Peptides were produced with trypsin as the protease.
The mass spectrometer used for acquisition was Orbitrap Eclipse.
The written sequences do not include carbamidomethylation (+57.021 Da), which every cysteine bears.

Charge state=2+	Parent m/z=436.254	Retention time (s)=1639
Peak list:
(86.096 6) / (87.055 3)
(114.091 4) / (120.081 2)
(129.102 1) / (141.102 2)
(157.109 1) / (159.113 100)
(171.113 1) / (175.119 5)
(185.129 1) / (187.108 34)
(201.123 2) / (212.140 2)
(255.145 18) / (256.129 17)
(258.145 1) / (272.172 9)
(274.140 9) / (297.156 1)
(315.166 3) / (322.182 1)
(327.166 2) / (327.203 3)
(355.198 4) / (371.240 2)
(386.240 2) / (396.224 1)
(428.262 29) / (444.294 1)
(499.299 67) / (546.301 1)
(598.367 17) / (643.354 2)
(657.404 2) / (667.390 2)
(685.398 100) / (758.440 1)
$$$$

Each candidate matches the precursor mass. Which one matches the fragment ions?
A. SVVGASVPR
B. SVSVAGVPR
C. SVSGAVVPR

Best fit: B
The counts of b and y ions that match are 5 for A, 9 for B and 7 for C.

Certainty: 99%
Peaks accounted for:
m/z 159.11: a2
m/z 685.40: y7
m/z 499.30: y5
m/z 187.11: b2
m/z 428.26: y4
m/z 255.15: y2-NH3
m/z 598.37: y6
m/z 256.13: b3-H2O
m/z 272.17: y2
m/z 274.14: b3
m/z 175.12: y1
m/z 355.20: b4-H2O
m/z 327.20: VAGV internal
m/z 315.17: SVAG internal
m/z 371.24: y3
m/z 667.39: y7-H2O
m/z 258.15: SVA internal
m/z 157.11: y1-H2O
m/z 171.11: VA internal